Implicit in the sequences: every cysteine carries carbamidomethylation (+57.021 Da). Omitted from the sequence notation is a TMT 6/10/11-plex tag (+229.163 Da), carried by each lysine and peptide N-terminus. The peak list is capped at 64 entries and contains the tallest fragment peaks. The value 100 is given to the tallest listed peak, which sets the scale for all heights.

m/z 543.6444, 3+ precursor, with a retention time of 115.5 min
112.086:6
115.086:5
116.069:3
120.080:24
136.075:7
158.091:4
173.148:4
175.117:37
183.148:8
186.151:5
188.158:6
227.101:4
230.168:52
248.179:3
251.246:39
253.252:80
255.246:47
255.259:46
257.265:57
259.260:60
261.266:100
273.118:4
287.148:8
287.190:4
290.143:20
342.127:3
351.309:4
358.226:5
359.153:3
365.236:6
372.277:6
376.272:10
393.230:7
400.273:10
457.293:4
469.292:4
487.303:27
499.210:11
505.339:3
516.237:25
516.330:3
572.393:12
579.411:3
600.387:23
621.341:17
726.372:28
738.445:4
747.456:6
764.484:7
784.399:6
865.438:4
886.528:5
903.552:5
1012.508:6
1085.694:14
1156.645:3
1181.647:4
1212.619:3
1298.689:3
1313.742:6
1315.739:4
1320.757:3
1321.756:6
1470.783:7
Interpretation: GISLFRPIPEDR
Conf.: almost certain, 99%
Also possible: n/a
Formula: C71[13C]4H122N19[15N]O20; Calculated monoisotopic mass: 1627.9249 Da; Explained intensity: 35%; Bond coverage: 9 of 11; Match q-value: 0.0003; Neutral mass: 1627.911 Da
Annotation:
230.168,whole tag
175.117,y1
726.372,y6
487.303,b3
516.237,y4
120.080,Imm-F
600.387,b4
290.143,y2
572.393,a4
499.210,y4-NH3
400.273,b2
1012.508,y8-NH3
747.456,b5
372.277,a2
112.086,Imm-R-NH3
886.528,b6-NH3
903.552,b6
273.118,y2-NH3
158.091,y1-NH3
287.190,b1
865.438,y7-NH3
469.292,b3-H2O
342.127,int. PED
1212.619,y10-NH3

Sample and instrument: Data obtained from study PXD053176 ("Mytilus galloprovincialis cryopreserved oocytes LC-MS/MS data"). Source organism: Mytilus galloprovincialis. Experimental condition: material: oocytes; multiplexed conditions: seawater control, DMSO 1.5 M, ethylene glycol 1.5 M, each cryoprotectant with flash freezing or monitored slow freezing; fraction: 7. The proteins underwent trypsin digestion. For these measurements the instrument was LTQ Orbitrap Elite.